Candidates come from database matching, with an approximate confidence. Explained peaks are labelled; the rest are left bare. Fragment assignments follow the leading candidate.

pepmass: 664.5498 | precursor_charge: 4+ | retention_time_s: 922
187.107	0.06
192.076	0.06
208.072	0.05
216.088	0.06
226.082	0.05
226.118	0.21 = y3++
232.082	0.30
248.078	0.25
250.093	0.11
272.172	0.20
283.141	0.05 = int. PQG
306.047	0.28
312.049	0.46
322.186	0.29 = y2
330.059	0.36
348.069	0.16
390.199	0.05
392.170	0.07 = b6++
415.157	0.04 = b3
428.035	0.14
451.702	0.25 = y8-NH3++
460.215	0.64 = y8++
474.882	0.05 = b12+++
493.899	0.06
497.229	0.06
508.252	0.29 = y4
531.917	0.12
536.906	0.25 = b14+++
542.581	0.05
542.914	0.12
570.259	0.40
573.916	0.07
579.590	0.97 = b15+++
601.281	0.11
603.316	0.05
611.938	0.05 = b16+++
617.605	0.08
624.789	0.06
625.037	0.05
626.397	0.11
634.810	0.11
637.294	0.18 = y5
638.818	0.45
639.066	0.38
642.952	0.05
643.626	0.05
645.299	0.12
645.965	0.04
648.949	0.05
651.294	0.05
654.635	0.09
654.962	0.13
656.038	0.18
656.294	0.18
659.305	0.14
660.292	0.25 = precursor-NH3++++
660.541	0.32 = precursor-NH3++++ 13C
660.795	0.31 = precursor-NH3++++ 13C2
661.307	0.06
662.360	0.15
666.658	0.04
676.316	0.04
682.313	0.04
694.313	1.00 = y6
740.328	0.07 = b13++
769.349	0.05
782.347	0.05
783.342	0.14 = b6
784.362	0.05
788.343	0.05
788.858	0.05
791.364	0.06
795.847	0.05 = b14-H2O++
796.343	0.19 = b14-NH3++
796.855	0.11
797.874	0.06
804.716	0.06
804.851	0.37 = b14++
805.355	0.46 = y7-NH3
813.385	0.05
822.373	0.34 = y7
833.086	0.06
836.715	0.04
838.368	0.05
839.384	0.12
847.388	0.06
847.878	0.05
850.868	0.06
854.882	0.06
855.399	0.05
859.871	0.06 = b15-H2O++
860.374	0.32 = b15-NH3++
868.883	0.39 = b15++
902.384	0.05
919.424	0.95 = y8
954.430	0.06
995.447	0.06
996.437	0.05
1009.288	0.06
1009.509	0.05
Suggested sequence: [+27.9949]-DDRPRDDRPAAEGEQPQGEGEFR
Confidence in the match: very likely
Close rivals: none found
Modified residues: formylation on the N-terminus
Elemental formula: C107H163N37O43
Intensity explained: 52%
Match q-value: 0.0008
Taxon: Caulobacter vibrioides
Measured neutral mass: 2654.170 Da
Residues the ladder does not order: D1-R3, P4-D6, D7-E12, F22-R23

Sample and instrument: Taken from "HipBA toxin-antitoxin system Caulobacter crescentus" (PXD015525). The specimen is from Caulobacter vibrioides NA1000. The sample: strain: NA1000; material: cells; genotype: wild type; time: exponential phase; medium: PYE; extract: SCX fraction, IMAC phosphopeptide enrichment. The enzyme used for digestion was trypsin. The measurements used Q Exactive as the mass spectrometer and HCD for fragmentation.